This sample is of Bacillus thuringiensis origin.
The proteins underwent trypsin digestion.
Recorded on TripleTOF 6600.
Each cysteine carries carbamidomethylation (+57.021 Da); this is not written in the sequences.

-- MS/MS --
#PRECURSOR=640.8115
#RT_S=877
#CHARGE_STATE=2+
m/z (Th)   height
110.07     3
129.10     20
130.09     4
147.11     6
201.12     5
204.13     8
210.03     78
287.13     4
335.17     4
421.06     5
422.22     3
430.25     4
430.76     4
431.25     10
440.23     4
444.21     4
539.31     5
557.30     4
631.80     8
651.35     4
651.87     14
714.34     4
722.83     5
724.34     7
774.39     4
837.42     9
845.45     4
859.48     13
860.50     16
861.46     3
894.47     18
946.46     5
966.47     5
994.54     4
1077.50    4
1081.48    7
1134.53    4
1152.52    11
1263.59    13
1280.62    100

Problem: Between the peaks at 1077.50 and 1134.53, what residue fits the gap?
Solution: Delta = 57.03; match: glycine (G) (residue mass 57.02).

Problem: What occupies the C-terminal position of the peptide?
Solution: Lysine, K.

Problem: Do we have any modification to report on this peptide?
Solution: Nope.

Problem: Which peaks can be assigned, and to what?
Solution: y1 (147.11), y2 (204.13), y3 (335.17), y7 (724.34), y8 (837.42), y9 (966.47), y10 (1081.48), y11 (1152.52), b4 (444.21), b5 (557.30), b9 (946.46), b10 (1077.50), b11 (1134.53), precursor-H2O++ (631.80), precursor (1280.62)

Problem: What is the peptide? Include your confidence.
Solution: KADELSNSTMGK
Probability: 0.99